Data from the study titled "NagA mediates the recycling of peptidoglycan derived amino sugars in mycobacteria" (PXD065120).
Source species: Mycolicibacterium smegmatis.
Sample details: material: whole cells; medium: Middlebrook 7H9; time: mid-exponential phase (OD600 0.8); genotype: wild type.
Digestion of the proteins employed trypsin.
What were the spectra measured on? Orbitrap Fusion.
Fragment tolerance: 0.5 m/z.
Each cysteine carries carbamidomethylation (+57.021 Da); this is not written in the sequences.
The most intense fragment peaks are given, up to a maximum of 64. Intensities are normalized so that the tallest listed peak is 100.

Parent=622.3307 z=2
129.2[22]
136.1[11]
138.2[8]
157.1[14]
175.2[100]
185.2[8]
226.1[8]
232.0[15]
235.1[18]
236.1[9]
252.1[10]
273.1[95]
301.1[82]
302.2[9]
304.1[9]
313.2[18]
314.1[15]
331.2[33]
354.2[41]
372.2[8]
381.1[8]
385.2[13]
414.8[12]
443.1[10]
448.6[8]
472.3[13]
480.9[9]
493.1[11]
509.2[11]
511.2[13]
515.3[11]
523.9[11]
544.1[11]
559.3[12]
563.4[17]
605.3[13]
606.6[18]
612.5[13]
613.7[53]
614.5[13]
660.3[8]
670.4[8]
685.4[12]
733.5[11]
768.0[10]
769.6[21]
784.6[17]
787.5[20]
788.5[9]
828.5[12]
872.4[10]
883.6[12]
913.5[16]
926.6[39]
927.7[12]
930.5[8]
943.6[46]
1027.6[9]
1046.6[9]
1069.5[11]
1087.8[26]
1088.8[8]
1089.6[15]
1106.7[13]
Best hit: HYAAELVERR
Reliability: firm, 99%
Calculated mass: 1242.6469 Da | Precursor error: -0.1 ppm | Intensity explained: 54% | Source protein: Short-chain dehydrogenase/reductase SDR (MSMEI_4026, I7GCW9) | Organism: Mycolicibacterium smegmatis
Explained peaks: y1 175.2; a2 273.1; b2 301.1; p-H2O 2+ 613.7; y8 943.6; b3-H2O 354.2; y2 331.2; y2-H2O 313.2; b7 or y6-NH3 784.6; b8 913.5; y9-NH3 1089.6; y1-H2O 157.1; y9 1106.7; y8 2+ 472.3; b6 685.4; y4 559.3; b9 1069.5; Y immonium 136.1; y7 872.4; b4 443.1; b3 372.2